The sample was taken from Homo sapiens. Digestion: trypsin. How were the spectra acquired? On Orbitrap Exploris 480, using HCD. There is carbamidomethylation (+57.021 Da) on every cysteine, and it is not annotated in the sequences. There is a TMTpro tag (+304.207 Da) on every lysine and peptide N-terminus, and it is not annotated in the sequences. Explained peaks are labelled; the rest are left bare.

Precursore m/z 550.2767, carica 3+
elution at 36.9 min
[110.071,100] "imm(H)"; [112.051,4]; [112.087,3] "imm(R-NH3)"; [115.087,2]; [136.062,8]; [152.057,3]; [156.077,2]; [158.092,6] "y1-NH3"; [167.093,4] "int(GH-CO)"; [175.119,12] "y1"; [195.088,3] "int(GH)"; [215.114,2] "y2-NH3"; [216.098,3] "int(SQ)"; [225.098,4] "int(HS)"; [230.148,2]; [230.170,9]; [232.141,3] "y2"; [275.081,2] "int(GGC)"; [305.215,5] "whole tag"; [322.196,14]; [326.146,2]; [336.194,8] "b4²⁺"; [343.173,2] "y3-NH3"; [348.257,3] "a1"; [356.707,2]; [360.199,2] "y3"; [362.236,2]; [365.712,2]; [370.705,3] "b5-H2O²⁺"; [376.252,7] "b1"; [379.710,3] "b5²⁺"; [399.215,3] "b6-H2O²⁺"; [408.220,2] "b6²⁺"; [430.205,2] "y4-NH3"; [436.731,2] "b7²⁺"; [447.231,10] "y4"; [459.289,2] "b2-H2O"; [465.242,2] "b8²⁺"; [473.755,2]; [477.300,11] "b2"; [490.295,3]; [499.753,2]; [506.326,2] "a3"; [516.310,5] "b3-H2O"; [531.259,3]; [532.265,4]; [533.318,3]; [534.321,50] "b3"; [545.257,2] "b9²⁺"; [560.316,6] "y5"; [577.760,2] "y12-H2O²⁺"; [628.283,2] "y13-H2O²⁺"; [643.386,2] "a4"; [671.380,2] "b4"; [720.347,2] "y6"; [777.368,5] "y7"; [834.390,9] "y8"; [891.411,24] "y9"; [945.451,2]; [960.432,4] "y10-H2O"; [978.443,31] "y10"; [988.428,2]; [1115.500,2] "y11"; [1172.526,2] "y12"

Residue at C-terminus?
Arginine, i.e. R.

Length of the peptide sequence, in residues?
Residues: 14.

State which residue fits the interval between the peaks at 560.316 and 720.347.
The gap is 160.031, which matches cysteine (C) with carbamidomethylation, residue mass 160.031.

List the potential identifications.
ATGHSGGGCISQGR
Confidence in the match: 99%

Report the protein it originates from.
Ketosamine-3-kinase (FN3KRP, Q9HA64), residues 16 to 29.